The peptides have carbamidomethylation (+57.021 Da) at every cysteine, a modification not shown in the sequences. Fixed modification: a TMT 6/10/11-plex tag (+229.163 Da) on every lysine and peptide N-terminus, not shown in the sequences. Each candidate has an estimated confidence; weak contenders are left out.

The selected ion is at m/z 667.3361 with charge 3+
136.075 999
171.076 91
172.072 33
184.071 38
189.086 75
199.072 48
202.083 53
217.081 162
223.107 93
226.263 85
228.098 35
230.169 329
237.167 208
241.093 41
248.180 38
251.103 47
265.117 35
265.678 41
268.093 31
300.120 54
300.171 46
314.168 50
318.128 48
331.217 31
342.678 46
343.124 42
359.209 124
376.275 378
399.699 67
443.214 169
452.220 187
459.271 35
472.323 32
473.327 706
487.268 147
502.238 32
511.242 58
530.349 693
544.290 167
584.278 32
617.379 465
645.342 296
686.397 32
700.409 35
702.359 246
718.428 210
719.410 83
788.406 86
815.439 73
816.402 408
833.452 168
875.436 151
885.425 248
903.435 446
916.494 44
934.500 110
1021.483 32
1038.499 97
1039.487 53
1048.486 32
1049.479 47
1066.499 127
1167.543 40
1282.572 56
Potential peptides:
1. EQGTGNSYTDTSGPK 99%
Formula: C78[13C]8H136N20[15N]2O32; Monoisotopic mass: 1998.9900 Da; Error: -1.8 ppm; Share of listed intensity explained: 87%; Backbone bonds with an ion: 14 of 14; Protein match: AF4/FMR2 family member 4 (AFF4, Q9UHB7); Organism: Homo sapiens; Stretches of unproven order: none
Peak identities:
* 136.075 = Imm-Y
* 171.076 = internal TS-H2O
* 172.072 = internal GN
* 184.071 = internal NS-H2O
* 189.086 = internal TS
* 199.072 = internal TD-H2O
* 202.083 = internal NS
* 217.081 = internal TD
* 223.107 = internal SY-CO
* 230.169 = tag ion
* 237.167 = y2++
* 251.103 = internal SY
* 265.117 = internal YT
* 265.678 = y3++
* 300.120 = internal TDT-H2O
* 318.128 = internal TDT
* 331.217 = a1+
* 359.209 = b1+
* 376.275 = y1+
* 459.271 = a2+
* 473.327 = y2+
* 487.268 = b2+
* 530.349 = y3+
* 544.290 = b3+
* 617.379 = y4+
* 645.342 = b4+
* 702.359 = b5+
* 718.428 = y5+
* 788.406 = a6+
* 815.439 = y6-H2O+
* 816.402 = b6+
* 833.452 = y6+
* 875.436 = a7+
* 885.425 = b7-H2O+
* 903.435 = b7+
* 916.494 = y7-H2O+
* 934.500 = y7+
* 1038.499 = a8+
* 1048.486 = b8-H2O+
* 1049.479 = b8-NH3+
* 1066.499 = b8+
* 1167.543 = b9+
* 1282.572 = b10+

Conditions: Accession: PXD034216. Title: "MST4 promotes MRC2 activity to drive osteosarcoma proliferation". Sample origin: Homo sapiens. The sample: strain: SaOS-2; material: osteosarcoma cells; tmt mix: MST4 overexpression and empty vector control, three replicates each. The protein sample was treated with trypsin for digestion. Note that the data were acquired on Orbitrap Fusion with HCD fragmentation.